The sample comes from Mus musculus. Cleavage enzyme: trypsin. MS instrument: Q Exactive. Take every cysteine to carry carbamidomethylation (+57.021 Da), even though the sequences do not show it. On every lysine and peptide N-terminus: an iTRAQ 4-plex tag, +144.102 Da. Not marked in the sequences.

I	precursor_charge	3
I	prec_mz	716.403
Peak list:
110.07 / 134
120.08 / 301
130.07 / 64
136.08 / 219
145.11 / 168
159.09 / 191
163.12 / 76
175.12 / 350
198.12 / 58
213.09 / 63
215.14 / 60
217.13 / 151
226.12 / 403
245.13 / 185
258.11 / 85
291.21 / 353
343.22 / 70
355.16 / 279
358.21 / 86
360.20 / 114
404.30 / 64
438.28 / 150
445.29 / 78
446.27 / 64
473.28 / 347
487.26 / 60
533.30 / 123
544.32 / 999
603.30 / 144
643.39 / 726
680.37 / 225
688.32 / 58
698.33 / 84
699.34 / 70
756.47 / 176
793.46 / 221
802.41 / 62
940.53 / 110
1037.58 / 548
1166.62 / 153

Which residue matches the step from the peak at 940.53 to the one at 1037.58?
The two peaks differ by 97.05; this matches proline (P), residue mass 97.05.

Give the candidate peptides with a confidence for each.
SQLAVIPQEPFLFSGTIR 99%

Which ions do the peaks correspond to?
imm(F) at 120.08, intact tag at 145.11, y1 at 175.12, internal PQ-CO at 198.12, internal TI at 215.14, internal PF-CO at 217.13, internal PQ at 226.12, internal PF at 245.13, internal QE at 258.11, internal PQE at 355.16, internal PFL at 358.21, b2 at 360.20, a3 at 445.29, y4 at 446.27, b3 at 473.28, y5 at 533.30, b4 at 544.32, b5 at 643.39, y6 at 680.37, b6 at 756.47, y7 at 793.46, y8 at 940.53, y9 at 1037.58, y10 at 1166.62

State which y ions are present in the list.
y1, y4, y5, y6, y7, y8, y9 and y10.